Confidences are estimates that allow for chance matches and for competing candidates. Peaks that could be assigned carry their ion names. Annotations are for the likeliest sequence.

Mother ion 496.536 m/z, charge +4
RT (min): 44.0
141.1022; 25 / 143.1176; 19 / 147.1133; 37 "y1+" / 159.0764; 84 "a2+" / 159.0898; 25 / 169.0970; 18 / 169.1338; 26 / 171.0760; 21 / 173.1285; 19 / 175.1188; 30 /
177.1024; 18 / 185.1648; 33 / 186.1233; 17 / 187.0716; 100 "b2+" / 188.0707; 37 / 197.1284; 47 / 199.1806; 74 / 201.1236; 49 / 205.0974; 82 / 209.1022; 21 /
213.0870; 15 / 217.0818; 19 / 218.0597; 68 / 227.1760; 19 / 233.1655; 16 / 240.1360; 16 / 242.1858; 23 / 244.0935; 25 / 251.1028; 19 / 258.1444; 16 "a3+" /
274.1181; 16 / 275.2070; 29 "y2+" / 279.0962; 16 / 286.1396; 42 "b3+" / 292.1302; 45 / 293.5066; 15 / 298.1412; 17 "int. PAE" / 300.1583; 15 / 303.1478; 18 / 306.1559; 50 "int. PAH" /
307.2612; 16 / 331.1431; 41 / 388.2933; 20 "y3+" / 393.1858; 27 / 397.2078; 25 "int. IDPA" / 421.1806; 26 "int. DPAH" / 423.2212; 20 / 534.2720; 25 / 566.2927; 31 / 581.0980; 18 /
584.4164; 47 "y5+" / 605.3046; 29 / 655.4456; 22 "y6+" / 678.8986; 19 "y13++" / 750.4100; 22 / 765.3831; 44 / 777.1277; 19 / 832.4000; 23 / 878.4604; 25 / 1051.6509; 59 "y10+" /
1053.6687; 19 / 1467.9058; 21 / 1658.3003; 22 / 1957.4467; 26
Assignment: DAVIIDPAHPAEVAPVLKK (confident)
Theoretical neutral mass: 1982.1201 Da; Intensity explained: 31%; Cleavages seen: 9 of 18; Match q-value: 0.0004; Protein: hydroxyacylglutathione hydrolase (MMYC01_204199, A0A175W4D4); Protein positions: 27-45; Taxon: Madurella mycetomatis; Residues the ladder does not order: D1-A2, I4-D6, P7-H9, P10-V13, P15-V16

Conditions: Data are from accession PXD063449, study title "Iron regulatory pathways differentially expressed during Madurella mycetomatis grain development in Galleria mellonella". The sample was taken from Madurella mycetomatis. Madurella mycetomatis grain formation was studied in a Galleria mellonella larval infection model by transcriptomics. Mycelia grown 7 days in iron-deplete medium, ground in liquid nitrogen, SDS lysis, FASP tryptic digest; 250 ng peptides on Dionex RSLCnano with Q Exactive, 2 h 13 min gradient, Top15 DDA; Proteome Discoverer search. Recorded for this sample: strain: MM55; material: mycelia; treatment: iron limitation; time: 7 days; medium: iron-deplete yeast nitrogen base with glucose and glutamine, pH 6.5; extract: SDS lysate, FASP tryptic digest. The proteins underwent trypsin digestion. The fragmentation method was HCD, and the measurements were made on Q Exactive.